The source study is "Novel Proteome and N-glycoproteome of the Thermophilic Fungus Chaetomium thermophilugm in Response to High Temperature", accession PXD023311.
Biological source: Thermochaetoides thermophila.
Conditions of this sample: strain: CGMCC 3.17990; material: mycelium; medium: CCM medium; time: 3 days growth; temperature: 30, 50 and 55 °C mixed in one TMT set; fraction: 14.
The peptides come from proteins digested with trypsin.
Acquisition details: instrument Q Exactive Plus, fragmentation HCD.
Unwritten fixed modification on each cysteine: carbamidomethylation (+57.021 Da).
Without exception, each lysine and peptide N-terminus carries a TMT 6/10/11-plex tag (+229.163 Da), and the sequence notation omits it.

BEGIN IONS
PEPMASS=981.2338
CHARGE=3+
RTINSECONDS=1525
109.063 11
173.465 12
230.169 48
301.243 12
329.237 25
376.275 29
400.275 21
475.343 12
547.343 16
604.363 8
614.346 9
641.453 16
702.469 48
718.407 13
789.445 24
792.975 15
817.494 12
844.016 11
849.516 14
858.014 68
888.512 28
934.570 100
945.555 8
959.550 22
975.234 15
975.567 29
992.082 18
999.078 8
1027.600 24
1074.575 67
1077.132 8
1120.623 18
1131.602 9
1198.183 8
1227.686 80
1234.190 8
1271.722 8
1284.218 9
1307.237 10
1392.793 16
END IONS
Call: VAFGNAVAN[+0.9840]GILKPGQQDGGIVK
Chance of being right: 99%
Monoisotopic mass: 2940.7005 Da | Matched intensity: 93% | Cleavages seen: 18 of 22 | Protein match: Cytidine deaminase (CTHT_0057810, G0SCN0) | Order not shown by the fragments: P14-Q16, G19-I21
Assigned peaks: y1 = 376.275 | y2 = 475.343 | y5 = 702.469 | y6 = 817.494 | y7 = 945.555 | y10 = 1227.686 | y10^2 = 614.346 | y11^2 = 792.975 | y12^2 = 849.516 | y14^2 = 934.570 | y15^2 = 992.082 | y16^2 = 1027.600 | y17^2 = 1077.132 | y20^2 = 1198.183 | y21^2 = 1271.722 | y22^2 = 1307.237 | b1 = 329.237 | b2 = 400.275 | b3 = 547.343 | b4 = 604.363 | b5 = 718.407 | b6 = 789.445 | b7 = 888.512 | b8 = 959.550 | b9 = 1074.575 | b10 = 1131.602 | b13^2 = 858.014 | b16^2 = 999.078 | b18^2 = 1120.623 | b21^2 = 1234.190 | a1 = 301.243 | parent-H2O^3 = 975.234 | parent-NH3^3 = 975.567 | internal GILK = 641.453 | tag ion = 230.169